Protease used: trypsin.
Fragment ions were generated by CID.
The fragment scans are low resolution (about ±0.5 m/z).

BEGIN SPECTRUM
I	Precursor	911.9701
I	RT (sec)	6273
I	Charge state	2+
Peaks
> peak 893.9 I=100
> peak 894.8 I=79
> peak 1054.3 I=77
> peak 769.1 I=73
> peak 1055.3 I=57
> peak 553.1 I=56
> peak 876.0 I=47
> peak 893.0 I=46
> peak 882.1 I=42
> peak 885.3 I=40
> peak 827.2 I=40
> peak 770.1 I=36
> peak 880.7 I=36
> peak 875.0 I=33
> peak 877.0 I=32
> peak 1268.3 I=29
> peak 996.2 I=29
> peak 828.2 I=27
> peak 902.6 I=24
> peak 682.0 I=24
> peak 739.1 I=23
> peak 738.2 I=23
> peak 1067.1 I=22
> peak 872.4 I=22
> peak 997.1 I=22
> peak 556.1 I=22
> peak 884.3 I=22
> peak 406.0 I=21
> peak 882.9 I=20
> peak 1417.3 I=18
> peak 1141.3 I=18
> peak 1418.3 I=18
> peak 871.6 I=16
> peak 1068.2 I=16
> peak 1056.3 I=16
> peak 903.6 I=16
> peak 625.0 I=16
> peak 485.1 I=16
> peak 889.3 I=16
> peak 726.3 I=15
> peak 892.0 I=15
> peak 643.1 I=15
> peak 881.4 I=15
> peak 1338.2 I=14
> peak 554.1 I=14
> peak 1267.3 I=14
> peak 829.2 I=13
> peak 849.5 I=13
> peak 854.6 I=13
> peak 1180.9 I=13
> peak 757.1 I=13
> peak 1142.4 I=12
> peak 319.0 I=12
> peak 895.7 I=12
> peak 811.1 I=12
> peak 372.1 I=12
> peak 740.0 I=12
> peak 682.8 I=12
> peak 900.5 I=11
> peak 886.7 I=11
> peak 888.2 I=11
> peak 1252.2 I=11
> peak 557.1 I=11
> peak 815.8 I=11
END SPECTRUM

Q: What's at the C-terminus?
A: R = arginine.

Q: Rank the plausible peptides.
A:
- [Gln->pyro-Glu]-QFLLASLANLSEFSSGR (confidence 99%)

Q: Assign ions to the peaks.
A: y3 (319.0) | b3 (372.1) | y4 (406.0) | b4 (485.1) | y5 (553.1) | y5+i (554.1) | b5 (556.1) | b5+i (557.1) | b6-H2O or y12-H2O²⁺ (625.0) | b6 (643.1) | y6 (682.0) | y14²⁺ (726.3) | b7-H2O (738.2) | b7-NH3 (739.1) | b7-NH3+i (740.0) | y7 (769.1) | y7+i (770.1) | b8 (827.2) | b8+i (828.2) | y8 (882.1) | y8+i (882.9) | precursor-H2O²⁺ (902.6) | y9 (996.2) | y9+i (997.1) | b10 (1054.3) | b10+i (1055.3) | y10 (1067.1) | y10+i (1068.2) | b11 (1141.3) | b11+i (1142.4) | y12 (1267.3) | y13 (1338.2) | b13 (1417.3) | b13+i (1418.3)

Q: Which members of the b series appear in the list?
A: b3, b4, b5, b6, b8, b10, b11 and b13.